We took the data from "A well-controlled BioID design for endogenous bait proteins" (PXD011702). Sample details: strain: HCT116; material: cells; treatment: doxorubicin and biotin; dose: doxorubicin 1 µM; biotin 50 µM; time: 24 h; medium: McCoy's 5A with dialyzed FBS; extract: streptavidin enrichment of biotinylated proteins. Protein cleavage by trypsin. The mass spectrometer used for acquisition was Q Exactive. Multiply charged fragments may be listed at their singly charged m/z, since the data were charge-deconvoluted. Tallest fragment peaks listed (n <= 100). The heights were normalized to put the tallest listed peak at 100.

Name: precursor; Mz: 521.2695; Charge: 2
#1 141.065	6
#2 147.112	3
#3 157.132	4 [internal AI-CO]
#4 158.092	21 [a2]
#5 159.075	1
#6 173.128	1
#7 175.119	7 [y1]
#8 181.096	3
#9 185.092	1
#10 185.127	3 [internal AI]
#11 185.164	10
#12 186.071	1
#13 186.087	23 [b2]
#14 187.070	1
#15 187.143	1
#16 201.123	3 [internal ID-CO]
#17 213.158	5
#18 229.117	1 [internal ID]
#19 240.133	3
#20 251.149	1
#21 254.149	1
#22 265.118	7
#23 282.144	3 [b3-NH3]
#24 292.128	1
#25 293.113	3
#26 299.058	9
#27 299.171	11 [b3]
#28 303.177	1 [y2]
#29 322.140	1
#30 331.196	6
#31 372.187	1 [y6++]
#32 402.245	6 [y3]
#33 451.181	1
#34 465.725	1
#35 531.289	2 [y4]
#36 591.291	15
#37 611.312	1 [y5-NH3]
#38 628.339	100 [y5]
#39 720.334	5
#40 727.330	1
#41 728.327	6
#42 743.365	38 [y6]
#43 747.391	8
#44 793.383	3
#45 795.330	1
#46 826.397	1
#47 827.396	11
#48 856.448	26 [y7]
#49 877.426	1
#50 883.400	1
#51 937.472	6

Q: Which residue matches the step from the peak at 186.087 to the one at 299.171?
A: Spacing 113.084 -> leucine or isoleucine (L/I), residue mass 113.084.

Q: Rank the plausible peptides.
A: {"NAIDPEVQR": "99%"}